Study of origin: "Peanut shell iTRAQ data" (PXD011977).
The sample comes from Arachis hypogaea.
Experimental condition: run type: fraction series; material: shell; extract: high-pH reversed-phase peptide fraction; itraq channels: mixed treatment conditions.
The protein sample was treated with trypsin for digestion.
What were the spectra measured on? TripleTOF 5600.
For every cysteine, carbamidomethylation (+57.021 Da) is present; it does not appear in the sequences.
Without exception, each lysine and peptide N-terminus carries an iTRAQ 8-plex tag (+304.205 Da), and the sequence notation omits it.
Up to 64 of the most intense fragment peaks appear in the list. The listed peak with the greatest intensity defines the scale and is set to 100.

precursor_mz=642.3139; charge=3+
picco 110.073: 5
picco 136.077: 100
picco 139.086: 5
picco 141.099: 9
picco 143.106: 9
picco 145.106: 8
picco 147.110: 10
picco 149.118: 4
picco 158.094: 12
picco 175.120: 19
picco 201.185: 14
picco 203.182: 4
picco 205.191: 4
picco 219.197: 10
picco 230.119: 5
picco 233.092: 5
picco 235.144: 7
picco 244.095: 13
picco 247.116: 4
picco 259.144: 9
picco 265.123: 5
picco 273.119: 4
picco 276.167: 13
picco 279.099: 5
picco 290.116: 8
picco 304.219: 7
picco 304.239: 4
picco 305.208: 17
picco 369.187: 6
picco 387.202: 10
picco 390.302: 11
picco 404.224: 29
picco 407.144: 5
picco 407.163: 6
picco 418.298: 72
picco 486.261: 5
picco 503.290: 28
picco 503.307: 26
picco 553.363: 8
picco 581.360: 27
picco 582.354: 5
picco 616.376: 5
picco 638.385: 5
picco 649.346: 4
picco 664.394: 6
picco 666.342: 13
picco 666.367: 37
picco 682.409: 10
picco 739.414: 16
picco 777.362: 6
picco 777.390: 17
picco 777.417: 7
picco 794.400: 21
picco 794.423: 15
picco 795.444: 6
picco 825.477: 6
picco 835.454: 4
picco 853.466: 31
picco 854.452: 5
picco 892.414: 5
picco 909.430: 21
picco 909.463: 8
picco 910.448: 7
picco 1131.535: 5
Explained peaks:
175.120  y1 +R
276.167  y2 +T
404.224  y3 +Q
503.290  y4 +V
666.367  y5 +Y
794.423  y6 +Q
909.430  y7 +D
418.298  b1 +L
581.360  b2 +Y
682.409  b3 +T
853.466  b5 +GN
158.094  y1-NH3
259.144  y2-NH3
387.202  y3-NH3
486.261  y4-NH3
777.390  y6-NH3
892.414  y7-NH3
664.394  b3-H2O
835.454  b5-H2O
390.302  a1
553.363  a2
825.477  a5
244.095  internal-DQ
273.119  internal-TGN
279.099  internal-YD
136.077  immonium Y
Rank 1: LYTGNYDQYVQTR
Reliability: almost certain
Modified residues: only the fixed ones
Elemental formula: C79[13C]7H129N22[15N]O27
Error: -22.6 ppm
Matched intensity: 63%
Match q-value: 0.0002
Neutral mass: 1923.920 Da
Order taken from the database: G4-N5